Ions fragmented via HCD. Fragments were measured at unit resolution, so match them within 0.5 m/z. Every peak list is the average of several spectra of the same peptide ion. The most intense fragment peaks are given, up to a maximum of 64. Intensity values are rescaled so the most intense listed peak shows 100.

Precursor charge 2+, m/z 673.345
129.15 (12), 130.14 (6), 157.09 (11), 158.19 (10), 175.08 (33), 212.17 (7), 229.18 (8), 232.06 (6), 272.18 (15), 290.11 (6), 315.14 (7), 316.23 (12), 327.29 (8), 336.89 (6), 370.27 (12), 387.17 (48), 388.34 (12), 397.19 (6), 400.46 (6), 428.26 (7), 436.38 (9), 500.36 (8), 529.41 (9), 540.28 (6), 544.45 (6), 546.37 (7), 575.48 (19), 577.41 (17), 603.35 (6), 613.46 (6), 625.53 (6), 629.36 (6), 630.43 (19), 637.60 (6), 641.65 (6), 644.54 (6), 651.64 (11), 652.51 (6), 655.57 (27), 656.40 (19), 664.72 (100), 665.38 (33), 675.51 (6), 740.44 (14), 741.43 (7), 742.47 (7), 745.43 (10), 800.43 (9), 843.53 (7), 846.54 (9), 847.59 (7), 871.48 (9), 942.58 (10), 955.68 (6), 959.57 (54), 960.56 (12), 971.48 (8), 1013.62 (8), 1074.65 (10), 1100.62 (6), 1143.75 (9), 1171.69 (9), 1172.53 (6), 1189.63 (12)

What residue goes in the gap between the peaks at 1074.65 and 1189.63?
A residue mass of 115.03, that of aspartate (D), matches the observed gap of 114.98.

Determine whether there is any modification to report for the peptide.
No, none.

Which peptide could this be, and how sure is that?
RDDLTAQAAASAR, 99%

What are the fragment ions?
129.15 → a1
157.09 → y1-H2O
175.08 → y1
229.18 → y2-NH3
272.18 → b2
315.14 → y3-H2O
316.23 → y3-NH3
370.27 → b3-NH3
387.17 → b3
388.34 → b3 13C
436.38 → b8++
500.36 → b4
546.37 → y6
664.72 → precursor-H2O++
745.43 → y8
800.43 → b7
843.53 → a8
846.54 → y9
871.48 → b8
942.58 → b9 or y10-NH3
959.57 → y10
960.56 → y10 13C
1013.62 → b10
1074.65 → y11
1100.62 → b11
1171.69 → b12
1189.63 → y12

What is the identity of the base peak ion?
Peak at m/z 664.72, assigned precursor-H2O++: the whole peptide after loss of water.

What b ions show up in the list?
b2, b3, b4, b7, b8, b10, b11 and b12.

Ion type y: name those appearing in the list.
y1, y6, y8, y9, y10, y11 and y12.

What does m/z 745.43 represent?
You are looking at y8 at m/z 745.43, which corresponds to the last 8 residues (AQAAASAR), charge 1+.